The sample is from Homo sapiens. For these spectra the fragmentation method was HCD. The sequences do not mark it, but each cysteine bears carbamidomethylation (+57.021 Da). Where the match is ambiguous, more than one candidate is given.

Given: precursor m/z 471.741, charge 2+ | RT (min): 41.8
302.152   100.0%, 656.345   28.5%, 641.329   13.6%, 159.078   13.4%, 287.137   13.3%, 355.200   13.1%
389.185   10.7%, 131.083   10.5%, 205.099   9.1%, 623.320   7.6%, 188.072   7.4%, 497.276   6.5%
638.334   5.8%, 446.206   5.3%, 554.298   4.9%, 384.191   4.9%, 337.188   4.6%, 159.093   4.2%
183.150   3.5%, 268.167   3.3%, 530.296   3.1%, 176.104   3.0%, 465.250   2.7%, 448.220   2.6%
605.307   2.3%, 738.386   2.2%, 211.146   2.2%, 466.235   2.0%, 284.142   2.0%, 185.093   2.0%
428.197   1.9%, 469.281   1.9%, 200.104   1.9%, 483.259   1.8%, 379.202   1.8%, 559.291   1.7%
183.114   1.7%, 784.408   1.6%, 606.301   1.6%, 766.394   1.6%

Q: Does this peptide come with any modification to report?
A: No, there is none to report.

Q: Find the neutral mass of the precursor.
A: Taking the proton mass 1.00728 off the m/z and then multiplying by 2 gives 941.467 Da.

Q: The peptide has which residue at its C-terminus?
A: It is tryptophan (W).

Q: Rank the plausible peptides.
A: SAQPLGSPW
Conf.: 0.99

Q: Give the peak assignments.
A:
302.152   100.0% y2, 656.345   28.5% y6, 641.329   13.6% b7, 159.078   13.4% b2, 287.137   13.3% b3, 355.200   13.1% int PLGS
389.185   10.7% y3, 131.083   10.5% a2, 205.099   9.1% y1, 623.320   7.6% b7-H2O, 188.072   7.4% none, 497.276   6.5% b5
638.334   5.8% y6-H2O, 446.206   5.3% y4, 554.298   4.9% b6, 384.191   4.9% b4, 337.188   4.6% none, 159.093   4.2% immonium W
183.150   3.5% int PL-CO, 268.167   3.3% int PLG, 530.296   3.1% none, 176.104   3.0% none, 465.250   2.7% none, 448.220   2.6% none
605.307   2.3% none, 738.386   2.2% b8, 211.146   2.2% int PL, 466.235   2.0% none, 284.142   2.0% y2-H2O, 185.093   2.0% int SP
428.197   1.9% y4-H2O, 469.281   1.9% a5, 200.104   1.9% int AQ, 483.259   1.8% none, 379.202   1.8% none, 559.291   1.7% y5
183.114   1.7% none, 784.408   1.6% y7, 606.301   1.6% none, 766.394   1.6% y7-H2O